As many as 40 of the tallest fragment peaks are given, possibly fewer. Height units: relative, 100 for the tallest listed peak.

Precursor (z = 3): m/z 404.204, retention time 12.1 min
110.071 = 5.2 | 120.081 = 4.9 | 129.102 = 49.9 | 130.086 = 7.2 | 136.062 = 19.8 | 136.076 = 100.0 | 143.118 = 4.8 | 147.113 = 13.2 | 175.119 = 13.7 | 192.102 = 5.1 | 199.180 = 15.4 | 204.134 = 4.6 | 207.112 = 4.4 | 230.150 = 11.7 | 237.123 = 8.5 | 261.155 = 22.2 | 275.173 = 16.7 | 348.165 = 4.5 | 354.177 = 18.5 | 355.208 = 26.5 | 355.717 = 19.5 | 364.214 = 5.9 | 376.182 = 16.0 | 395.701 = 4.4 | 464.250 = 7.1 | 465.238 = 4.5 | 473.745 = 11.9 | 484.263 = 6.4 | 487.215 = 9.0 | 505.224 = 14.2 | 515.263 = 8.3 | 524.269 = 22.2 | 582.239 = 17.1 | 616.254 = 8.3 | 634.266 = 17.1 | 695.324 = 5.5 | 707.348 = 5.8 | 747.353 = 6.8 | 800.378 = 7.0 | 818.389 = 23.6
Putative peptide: YTKAIEEDGGK [secure, 99%]
Calculated monoisotopic mass: 1209.5877 Da | Matched intensity: 64% | Backbone bonds with an ion: 10 of 10 | Neutral mass: 1209.590 Da
Annotated peaks:
147.113  y1
204.134  y2
261.155  y3
376.182  y4
505.224  y5
634.266  y6
747.353  y7
818.389  y8
473.745  y9^2+
524.269  y10^2+
464.250  b4
129.102  y1-H2O
130.086  y1-NH3
487.215  y5-H2O
616.254  y6-H2O
800.378  y8-H2O
515.263  y10-H2O^2+
237.123  a2
230.150  internal-TK
136.076  imm Y

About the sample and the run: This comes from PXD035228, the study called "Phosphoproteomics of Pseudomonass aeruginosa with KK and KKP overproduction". Derived from Pseudomonas aeruginosa PAO1. The sample: strain: PAO1; genotype: overexpression of pfkA-pfkB-pfpC (KKP) from pHERD20T; treatment: L-arabinose induction; medium: LB with ampicillin. Cleavage enzyme: trypsin. These are HCD spectra acquired on Q Exactive HF.